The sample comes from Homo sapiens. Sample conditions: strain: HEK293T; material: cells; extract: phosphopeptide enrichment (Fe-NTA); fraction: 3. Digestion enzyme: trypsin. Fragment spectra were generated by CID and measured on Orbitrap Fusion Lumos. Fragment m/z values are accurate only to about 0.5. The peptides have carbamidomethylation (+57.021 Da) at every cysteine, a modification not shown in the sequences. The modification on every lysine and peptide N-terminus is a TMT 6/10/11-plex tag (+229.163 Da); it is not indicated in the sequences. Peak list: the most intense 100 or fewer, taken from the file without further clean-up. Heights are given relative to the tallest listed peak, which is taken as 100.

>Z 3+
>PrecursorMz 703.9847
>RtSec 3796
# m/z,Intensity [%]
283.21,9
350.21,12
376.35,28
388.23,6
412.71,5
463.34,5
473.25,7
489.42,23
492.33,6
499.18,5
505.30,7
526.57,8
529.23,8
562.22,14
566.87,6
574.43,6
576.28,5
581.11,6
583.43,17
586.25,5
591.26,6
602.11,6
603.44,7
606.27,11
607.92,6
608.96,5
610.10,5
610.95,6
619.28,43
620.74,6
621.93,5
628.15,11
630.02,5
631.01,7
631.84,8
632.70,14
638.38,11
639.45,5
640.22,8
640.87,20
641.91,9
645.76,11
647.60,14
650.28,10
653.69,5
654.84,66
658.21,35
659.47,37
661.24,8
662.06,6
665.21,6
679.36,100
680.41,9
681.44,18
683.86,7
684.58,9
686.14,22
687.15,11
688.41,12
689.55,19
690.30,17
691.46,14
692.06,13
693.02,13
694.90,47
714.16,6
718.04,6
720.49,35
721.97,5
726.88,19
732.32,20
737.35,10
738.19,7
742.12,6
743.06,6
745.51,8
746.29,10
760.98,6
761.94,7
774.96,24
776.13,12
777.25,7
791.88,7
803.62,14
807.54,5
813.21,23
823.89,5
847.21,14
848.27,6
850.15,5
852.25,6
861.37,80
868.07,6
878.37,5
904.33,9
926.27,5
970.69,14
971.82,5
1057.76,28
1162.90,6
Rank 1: PAMEPGNGS(ph)LDLGGDSAGR, 0.90
Modified residues: phosphorylation on S9 | Chemical formula: C80[13C]4H138N24[15N]O34PS | Theoretical neutral mass: 2108.9401 Da | Explained intensity: 28% | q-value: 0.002 | Neutral mass: 2108.932 Da | Order not shown by the fragments: P1-M3, P5-N7, G8-L10, A17-R19
Annotation: 505.30 (y5), 562.22 (y6 +G), 619.28 (y7 +G), 732.32 (y8 +L), 847.21 (y9 +D), 726.88 (y15++), 529.23 (b3 +PAM), 658.21 (b4 +E), 926.27 (b7 +PGN), 632.70 (b10++ +GS(ph)L), 746.29 (b12++ +DL), 774.96 (b13++ +G), 803.62 (b14++ +G), 861.37 (b15++ +D), 904.33 (b16++ +S), 640.22 (b4-H2O), 583.43 (b10-H3PO4++), 640.87 (b11-H3PO4++ or y13-H2O++), 737.35 (b5-H2O or b12-H2O++), 848.27 (y9 13C)